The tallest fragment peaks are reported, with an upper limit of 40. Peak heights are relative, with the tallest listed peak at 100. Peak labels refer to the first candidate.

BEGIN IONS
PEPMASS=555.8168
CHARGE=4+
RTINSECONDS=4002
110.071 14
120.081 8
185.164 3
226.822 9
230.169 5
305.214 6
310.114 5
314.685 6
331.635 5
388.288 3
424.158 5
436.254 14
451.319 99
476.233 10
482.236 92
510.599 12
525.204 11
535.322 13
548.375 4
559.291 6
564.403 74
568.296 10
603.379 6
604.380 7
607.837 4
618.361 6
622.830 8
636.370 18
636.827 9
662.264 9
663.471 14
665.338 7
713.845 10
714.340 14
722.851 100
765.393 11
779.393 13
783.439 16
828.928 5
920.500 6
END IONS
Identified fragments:
m/z 451.319: y1
m/z 564.403: y2
m/z 663.471: y3
m/z 436.254: b1
m/z 535.322: b2
m/z 636.370: b3
m/z 783.439: b4
m/z 920.500: b5
m/z 568.296: b7++
m/z 636.827: b8++
m/z 665.338: b9++
m/z 722.851: b10++
m/z 482.236: b10+++
m/z 779.393: b11++
m/z 828.928: b12++
m/z 618.361: b3-H2O
m/z 559.291: b7-H2O++
m/z 713.845: b10-H2O++
m/z 714.340: b10-NH3++
m/z 310.114: int HGD
m/z 424.158: int NHGD
m/z 110.071: imm(H)
m/z 120.081: imm(F)
m/z 305.214: whole tag
Peptide: (tmtpro)-MVTFHTNHGDIVIK(tmtpro) (confidence 99%)
Mods: a TMTpro tag on the N-terminus and a TMTpro tag on K14
Formula: C88[13C]14H164N22[15N]4O26S
Calculated monoisotopic mass: 2219.2382 Da
Matched intensity: 83%
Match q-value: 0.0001
Order not shown by the fragments: T6-N7

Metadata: The sample was digested using trypsin. Measurements were performed with Orbitrap Fusion Lumos as the instrument.